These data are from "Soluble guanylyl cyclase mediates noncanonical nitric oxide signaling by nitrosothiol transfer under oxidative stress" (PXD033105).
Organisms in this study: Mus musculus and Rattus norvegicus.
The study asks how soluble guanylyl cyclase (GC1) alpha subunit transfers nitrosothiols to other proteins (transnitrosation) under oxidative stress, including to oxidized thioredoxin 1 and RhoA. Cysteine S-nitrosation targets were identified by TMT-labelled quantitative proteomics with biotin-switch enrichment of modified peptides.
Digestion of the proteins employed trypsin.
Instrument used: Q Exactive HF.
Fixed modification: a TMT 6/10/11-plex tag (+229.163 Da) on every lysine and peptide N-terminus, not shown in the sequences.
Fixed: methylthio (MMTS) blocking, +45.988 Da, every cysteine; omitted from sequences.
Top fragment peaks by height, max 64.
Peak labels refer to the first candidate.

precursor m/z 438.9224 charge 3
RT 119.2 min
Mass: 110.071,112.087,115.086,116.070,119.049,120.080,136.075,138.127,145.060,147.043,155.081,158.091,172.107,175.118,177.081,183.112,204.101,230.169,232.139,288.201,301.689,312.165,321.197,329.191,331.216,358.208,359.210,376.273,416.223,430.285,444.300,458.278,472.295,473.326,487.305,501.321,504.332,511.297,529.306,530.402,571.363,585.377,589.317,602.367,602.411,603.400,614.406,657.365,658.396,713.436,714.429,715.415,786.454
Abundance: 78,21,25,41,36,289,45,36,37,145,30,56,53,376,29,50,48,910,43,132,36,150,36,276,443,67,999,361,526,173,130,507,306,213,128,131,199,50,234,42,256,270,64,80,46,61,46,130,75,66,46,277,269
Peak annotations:
* 175.12 = y(1)
* 232.14 = y(2)
* 329.19 = y(3)
* 416.22 = y(4)
* 529.31 = y(5)
* 657.37 = y(7)
* 359.21 = b(1)
* 458.28 = b(2)
* 571.36 = b(3)
* 658.40 = b(4)
* 715.42 = b(5)
* 786.45 = b(6)
* 158.09 = y(1)-NH3
* 312.17 = y(3)-NH3
* 511.30 = y(5)-H2O
* 331.22 = a(1)
* 430.29 = a(2)
* 145.06 = internal-SG
* 155.08 = internal-PG
* 112.09 = imm R-NH3
* 230.17 = cleaved tag
ID: EVLSGALSPGR (very high)
PTMs: only the fixed ones | Formula: C54[13C]4H100N15[15N]O18 | Calculated mass: 1313.7506 Da | Precursor error: -4.0 ppm | Share of listed intensity explained: 64% | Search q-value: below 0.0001 | Source protein: Metabolism of cobalamin associated A (Mmaa, A0ABK0LT57) | Taxon: Rattus norvegicus | Order taken from the database: none